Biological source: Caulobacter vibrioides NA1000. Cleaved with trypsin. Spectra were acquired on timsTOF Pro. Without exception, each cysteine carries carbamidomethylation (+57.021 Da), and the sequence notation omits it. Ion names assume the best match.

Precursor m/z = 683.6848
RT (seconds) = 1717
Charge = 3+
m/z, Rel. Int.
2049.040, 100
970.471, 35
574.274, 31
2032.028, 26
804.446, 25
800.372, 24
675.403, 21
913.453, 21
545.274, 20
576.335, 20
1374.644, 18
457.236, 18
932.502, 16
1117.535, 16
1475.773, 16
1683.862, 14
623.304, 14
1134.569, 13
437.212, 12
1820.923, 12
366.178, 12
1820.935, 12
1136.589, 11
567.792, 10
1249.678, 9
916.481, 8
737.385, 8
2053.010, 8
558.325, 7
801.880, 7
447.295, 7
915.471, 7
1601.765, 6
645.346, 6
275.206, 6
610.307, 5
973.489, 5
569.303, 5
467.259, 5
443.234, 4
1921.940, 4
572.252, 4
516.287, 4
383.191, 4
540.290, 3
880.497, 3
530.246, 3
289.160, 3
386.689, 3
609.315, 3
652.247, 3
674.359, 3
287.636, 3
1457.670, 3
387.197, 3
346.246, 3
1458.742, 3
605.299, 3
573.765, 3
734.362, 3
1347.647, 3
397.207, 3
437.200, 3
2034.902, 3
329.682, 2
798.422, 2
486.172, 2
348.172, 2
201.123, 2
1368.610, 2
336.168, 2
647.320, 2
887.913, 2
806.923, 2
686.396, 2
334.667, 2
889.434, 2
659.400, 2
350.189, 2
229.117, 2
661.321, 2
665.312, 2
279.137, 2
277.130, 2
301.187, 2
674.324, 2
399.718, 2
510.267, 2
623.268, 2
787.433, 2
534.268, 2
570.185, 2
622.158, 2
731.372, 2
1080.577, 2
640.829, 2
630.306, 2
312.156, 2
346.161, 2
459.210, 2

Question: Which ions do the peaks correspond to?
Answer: y2 +KK at 275.206, y3 +A at 346.246, y4 +T at 447.295, y5 +E at 576.335, y6 +V at 675.403, y7 +E at 804.446, y8 +Q at 932.502, y9 2+ +F at 540.290, y10 +G at 1136.589, y11 +L at 1249.678, y13 +PE at 1475.773, y14 2+ +H at 806.923, y15 +A at 1683.862, y16 +H at 1820.935, y17 3+ +I at 645.346, b2 +DI at 229.117, b3 +H at 366.178, b4 +A at 437.212, b5 +H at 574.274, b5 2+ at 287.636, b6 2+ +P at 336.168, b7 +E at 800.372, b8 +L at 913.453, b8 2+ at 457.236, b9 +G at 970.471, b10 +F at 1117.535, b11 2+ +Q at 623.304, b12 +E at 1374.644, b14 2+ +VE at 801.880, b16 2+ +TA at 887.913, y5-H2O at 558.325, y7-NH3 at 787.433, y8-NH3 at 915.471, y13-NH3 at 1458.742, y14-NH3 2+ at 798.422, b3-H2O at 348.172, a2 at 201.123, prec at 2049.040, internal TAK at 301.187, internal HAH at 346.161, internal PELG at 397.207, internal EVET at 459.210

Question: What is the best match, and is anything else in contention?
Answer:
1) DIHAHPELGFQEVETAKK: 0.99